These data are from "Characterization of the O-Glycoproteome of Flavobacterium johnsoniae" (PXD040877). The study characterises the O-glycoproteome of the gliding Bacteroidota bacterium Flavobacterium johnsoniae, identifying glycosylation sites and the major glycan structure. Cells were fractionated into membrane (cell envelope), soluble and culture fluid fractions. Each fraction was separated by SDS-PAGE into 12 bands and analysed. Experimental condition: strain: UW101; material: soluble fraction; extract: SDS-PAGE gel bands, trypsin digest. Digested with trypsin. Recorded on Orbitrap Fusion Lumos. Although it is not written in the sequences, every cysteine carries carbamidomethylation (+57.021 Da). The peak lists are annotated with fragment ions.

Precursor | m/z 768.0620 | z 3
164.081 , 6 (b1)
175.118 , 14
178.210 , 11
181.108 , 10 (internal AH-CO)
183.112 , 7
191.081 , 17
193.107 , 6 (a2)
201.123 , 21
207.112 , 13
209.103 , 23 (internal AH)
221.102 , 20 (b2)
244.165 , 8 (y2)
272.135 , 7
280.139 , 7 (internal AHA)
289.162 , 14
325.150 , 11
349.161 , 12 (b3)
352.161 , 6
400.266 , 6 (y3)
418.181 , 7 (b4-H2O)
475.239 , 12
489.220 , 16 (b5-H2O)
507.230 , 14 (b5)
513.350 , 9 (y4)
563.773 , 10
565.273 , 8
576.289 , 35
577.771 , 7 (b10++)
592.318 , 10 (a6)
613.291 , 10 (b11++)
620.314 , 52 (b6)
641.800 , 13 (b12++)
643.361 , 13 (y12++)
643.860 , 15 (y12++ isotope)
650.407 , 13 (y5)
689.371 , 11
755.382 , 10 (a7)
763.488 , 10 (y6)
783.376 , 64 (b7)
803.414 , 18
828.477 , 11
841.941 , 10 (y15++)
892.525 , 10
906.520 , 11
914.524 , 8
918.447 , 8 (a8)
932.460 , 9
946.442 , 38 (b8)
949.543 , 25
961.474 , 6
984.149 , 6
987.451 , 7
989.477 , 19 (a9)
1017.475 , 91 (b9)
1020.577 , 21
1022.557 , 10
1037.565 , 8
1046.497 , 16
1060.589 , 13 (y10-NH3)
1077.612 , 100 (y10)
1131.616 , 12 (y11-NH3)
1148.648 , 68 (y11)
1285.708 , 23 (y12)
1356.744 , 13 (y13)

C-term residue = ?
K, that is, lysine.

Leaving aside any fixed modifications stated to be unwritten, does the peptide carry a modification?
Yes. Modification list: an acetaldehyde adduct on the N-terminus.

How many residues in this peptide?
Length: 21 residues.

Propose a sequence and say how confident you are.
[Delta:H(2)C(2)]-HGQSAIYYAHAGAGELHLRPK (probable)

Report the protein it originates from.
D-lactate dehydrogenase (Cytochrome) (Fjoh_4811, A5FAF2), residues 431 to 451.

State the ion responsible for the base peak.
What appears at m/z 1077.612 is y10, namely the last 10 residues (GAGELHLRPK), charge 1+.